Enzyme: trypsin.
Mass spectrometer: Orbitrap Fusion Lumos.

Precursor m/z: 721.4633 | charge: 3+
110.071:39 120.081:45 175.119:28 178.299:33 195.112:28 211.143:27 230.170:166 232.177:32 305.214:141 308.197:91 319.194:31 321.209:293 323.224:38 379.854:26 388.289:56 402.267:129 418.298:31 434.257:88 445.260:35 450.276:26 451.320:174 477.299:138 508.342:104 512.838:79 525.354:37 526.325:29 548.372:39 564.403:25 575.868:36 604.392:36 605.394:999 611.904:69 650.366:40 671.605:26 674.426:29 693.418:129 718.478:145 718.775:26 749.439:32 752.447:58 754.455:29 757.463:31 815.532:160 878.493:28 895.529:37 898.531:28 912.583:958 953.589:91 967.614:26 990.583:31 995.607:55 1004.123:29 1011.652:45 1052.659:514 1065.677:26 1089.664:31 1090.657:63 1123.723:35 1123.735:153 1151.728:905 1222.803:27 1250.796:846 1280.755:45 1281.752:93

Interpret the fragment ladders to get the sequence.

The precursor ion (m/z 721.4633, charge 3+) has a neutral mass of 2161.368 Da.

y series, read from the C-terminus, starting from water plus a proton (19.018):
y1 451.320: +432.302 = K(+304.21)
y2 508.342: +57.022 = G
y3 605.394: +97.052 = P
y4 718.478: +113.084 = L/I
y5 815.532: +97.054 = P
y6 912.583: +97.051 = P
y7 1011.652: +99.069 = V
Last y ion to MH+: 1150.72 = residues left unassigned

b series, read from the N-terminus, beginning at a proton (1.007):
b1 434.257: +433.250 = E with the terminal +304.21
b3 953.589: +519.332 = a gap, perhaps K(+304.21) + S
b4 1052.659: +99.070 = V
b5 1151.728: +99.069 = V
b6 1250.796: +99.068 = V

So far the sequence reads (tmtpro)-E(519.332 Da)VVVPPLPGK(tmtpro), with masses in place of the unread parts. L stands for leucine or isoleucine, which have the same mass.

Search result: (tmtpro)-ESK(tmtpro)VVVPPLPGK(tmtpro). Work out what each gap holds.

519.332: SK(tmtpro), 519.334 by calculation
Calculated mass 2161.366 Da; observed 2161.368 Da.

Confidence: high, 99%
Marked peaks: internal PP = 195.112; internal PL = 211.143; intact tag = 305.214; internal PPL = 308.197; b1 = 434.257; y1 = 451.320; b3(2+) = 477.299; y2 = 508.342; y3 = 605.394; b7(2+) = 674.426; y4 = 718.478; y5 = 815.532; y6 = 912.583; b3 = 953.589; y7 = 1011.652; b4 = 1052.659; a5 = 1123.735; b5 = 1151.728; a6 = 1222.803; b6 = 1250.796